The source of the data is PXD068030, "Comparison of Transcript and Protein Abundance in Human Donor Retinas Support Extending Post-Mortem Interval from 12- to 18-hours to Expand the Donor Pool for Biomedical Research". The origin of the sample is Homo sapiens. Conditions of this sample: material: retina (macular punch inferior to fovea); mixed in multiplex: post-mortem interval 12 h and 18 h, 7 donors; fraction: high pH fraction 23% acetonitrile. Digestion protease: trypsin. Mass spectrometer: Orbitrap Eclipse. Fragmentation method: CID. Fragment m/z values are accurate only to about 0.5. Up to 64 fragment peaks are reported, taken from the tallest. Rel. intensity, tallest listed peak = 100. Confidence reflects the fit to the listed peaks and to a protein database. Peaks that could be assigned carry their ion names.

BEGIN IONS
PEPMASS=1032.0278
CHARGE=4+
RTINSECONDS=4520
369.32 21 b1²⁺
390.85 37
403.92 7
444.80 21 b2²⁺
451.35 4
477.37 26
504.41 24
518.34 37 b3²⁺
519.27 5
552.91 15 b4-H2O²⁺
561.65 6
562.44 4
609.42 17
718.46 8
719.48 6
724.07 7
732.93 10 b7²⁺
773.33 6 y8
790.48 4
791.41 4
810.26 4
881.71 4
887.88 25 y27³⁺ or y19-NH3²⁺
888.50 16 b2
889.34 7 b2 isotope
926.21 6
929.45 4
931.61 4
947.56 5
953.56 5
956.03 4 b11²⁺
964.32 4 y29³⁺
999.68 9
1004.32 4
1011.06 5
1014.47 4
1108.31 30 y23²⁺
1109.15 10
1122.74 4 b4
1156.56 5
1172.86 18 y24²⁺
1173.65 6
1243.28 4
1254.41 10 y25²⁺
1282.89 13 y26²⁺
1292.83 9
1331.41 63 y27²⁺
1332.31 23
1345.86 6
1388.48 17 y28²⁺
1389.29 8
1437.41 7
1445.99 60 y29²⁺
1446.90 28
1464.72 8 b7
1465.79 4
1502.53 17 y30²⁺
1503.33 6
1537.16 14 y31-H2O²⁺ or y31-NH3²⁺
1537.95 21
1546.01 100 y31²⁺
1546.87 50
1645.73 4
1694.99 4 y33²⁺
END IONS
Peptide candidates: {"[TMTpro]-K[TMTpro]C[Trioxidation]FSIDNPGYEPEVVAVHPGGDTVAIGGVDGNVR": "40%"}
Neutral mass: 4124.082 Da